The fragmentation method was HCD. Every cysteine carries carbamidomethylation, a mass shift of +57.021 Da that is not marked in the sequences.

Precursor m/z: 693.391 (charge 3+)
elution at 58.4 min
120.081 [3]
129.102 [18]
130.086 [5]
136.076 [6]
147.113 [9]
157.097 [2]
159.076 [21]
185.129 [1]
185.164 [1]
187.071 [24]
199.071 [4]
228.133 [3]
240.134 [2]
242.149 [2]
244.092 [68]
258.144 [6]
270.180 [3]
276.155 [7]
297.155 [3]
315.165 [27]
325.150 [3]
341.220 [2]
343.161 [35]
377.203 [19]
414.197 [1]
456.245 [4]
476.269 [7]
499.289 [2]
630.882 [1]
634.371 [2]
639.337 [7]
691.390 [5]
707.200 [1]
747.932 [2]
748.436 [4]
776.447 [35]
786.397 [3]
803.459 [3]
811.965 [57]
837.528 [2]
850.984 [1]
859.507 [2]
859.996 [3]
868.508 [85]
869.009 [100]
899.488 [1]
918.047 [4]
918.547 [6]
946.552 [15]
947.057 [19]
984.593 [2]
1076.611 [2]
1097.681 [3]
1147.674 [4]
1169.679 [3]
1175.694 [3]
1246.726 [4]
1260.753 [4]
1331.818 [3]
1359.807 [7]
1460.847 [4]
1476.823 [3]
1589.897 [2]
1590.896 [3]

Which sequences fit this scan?
1) DAGVIAGLNVLRIINEPTAAA - 0.99

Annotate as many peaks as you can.
- GV-28 internal, 129.102
- GV internal, 157.097
- a2, 159.076
- IA internal, 185.129
- b2, 187.071
- LN internal, 228.133
- IAG internal, 242.149
- b3, 244.092
- GVI internal, 270.180
- y4-18, 315.165
- b4-18, 325.150
- IIN internal, 341.220
- b4, 343.161
- b5, 456.245
- y12^2, 634.371
- y13^2, 691.390
- y14^2, 747.932
- y14^2 iso1, 748.436
- y15^2, 776.447
- y8, 786.397
- y16-17^2, 803.459
- y16^2, 811.965
- y17-18^2, 859.507
- y17-17^2, 859.996
- y17^2, 868.508
- y17^2 iso1, 869.009
- y9, 899.488
- y18^2, 918.047
- y18^2 iso1, 918.547
- y19^2, 946.552
- y19^2 iso1, 947.057

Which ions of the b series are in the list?
b2, b3, b4 and b5.

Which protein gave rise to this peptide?
Heat shock 70 kDa protein 1-like (HSPA1L, P34931), residues 162 to 182 (other genes whose proteins hold it: 2).

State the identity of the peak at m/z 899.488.
mz=899.488; ion=y9; description=the last 9 residues (IINEPTAAA), charge 1+

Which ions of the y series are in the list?
y8, y9, y12, y13, y14, y15, y16, y17, y18 and y19.